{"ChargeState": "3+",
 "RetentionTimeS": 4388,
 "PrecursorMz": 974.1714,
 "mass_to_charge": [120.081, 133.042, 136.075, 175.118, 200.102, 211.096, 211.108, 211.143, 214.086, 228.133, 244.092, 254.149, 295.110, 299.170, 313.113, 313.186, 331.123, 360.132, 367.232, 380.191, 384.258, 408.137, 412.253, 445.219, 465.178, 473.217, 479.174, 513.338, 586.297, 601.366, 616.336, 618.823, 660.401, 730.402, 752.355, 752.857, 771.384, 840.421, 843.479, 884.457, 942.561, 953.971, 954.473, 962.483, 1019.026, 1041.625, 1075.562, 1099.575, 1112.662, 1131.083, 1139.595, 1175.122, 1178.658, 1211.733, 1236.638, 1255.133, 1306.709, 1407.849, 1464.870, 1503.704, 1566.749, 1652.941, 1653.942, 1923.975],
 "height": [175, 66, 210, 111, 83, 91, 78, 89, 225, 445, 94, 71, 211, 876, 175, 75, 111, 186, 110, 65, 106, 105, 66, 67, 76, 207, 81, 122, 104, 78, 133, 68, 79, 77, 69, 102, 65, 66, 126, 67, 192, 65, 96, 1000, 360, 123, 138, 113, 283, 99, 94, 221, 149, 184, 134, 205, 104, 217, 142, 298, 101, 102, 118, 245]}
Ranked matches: {"LNAIC(+57.02)AQIIPFLSQDHQQQVAAAVER": 0.99}
Mods: carbamidomethylation on C5 | Calculated monoisotopic mass: 2919.5025 Da | Bonds covered: 14 of 25 | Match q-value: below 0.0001 | From protein: Transducin-like enhancer protein 1 isoform X1 (LOC116290564, A0A6P8HCW6) | Order taken from the database: L1-N2, P10-F11, S13-D15, Q17-V20, A21-E25
Marked peaks: immonium F at 120.081, immonium C(cam) at 133.042, y(1) at 175.118, AQ internal at 200.102, b(2)-NH3 at 211.108, IP internal at 211.143, b(2) at 228.133, QD internal at 244.092, b(3) at 299.170, SQD-H2O internal at 313.113, AQI internal at 313.186, SQD internal at 331.123, C(+57.02)AQ internal at 360.132, a(4) at 384.258, b(4) at 412.253, IC(+57.02)AQ internal at 473.217, y(6) at 616.336, y(11)(2+) at 618.823, b(7) at 771.384, y(15)(2+) at 840.421, b(8) at 884.457, y(17)-NH3(2+) at 953.971, y(17)-NH3(2+)+i at 954.473, y(17)(2+) at 962.483, y(18)(2+) at 1019.026, y(19)(2+) at 1075.562, y(10) at 1099.575, y(20)-NH3(2+) at 1131.083, y(20)(2+) at 1139.595, y(21)(2+) at 1175.122, y(11) at 1236.638, y(22)(2+) at 1255.133, y(14) at 1566.749, y(17) at 1923.975
Further peaks fit a co-eluting peptide: FM(+15.99)STGPVVAVVLEGQGVIK (2+), giving b(2) at 295.110, y(6) at 601.366, y(7) at 730.402, y(9) at 942.561, y(10) at 1041.625, y(11) at 1112.662, y(12) at 1211.733, y(14) at 1407.849, y(15) at 1464.870, y(17) at 1652.941

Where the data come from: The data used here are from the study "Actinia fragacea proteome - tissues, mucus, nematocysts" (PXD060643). Origin (species): Actinia fragacea. Recorded for this sample: material: nematocysts; extract: SDT buffer protein extract, trypsin digest. The digest was prepared with trypsin. The measurements were made on Q Exactive HF.